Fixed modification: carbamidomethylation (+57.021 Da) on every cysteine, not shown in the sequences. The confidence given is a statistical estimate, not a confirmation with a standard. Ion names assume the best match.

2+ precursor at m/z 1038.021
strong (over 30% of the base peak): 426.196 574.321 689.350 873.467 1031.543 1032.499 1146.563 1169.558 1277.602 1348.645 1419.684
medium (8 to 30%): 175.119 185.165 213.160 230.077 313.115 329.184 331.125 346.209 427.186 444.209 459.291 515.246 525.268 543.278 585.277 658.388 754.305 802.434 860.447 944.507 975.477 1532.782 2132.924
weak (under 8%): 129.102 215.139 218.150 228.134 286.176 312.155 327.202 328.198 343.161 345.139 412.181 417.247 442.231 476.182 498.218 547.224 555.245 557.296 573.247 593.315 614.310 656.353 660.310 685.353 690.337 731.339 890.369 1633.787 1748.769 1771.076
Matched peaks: 129.102 (y1-18); 185.165 (a2); 213.160 (b2); 215.139 (int(TL)); 218.150 (y2); 228.134 (int(IN)); 230.077 (int(ND)); 286.176 (int(TLA)); 313.115 (int(NDT-18)); 327.202 (b3); 328.198 (y3-18); 329.184 (y3-17); 331.125 (int(NDT)); 343.161 (int(IND)); 345.139 (int(DSAA)); 346.209 (y3); 442.231 (b4); 444.209 (int(INDT)); 459.291 (y4); 525.268 (b5-18); 543.278 (b5); 557.296 (y5-17); 574.321 (y5); 656.353 (b6); 689.350 (y6); 802.434 (y7); 873.467 (y8); 944.507 (y9); 1031.543 (y10); 1146.563 (y11); 1277.602 (y12); 1348.645 (y13); 1419.684 (y14); 1532.782 (y15); 1633.787 (y16)
Best hit: VINDTLAAMDSAALDDLQAK
Estimated probability: 99%
Formula: C87H147N23O33S
Theoretical neutral mass: 2074.0252 Da
Intensity explained: 71%

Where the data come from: The study covers Spodoptera frugiperda and Trichoplusia ni. Sample conditions: strain: High Five; material: cells; extract: tryptic peptides, high pH reversed-phase prefractionated; method: MaxQuant Andromeda peak list, HCD FTMS. Enzyme: trypsin. Where isotope peaks gave a fragment's charge, it was converted to its singly charged m/z.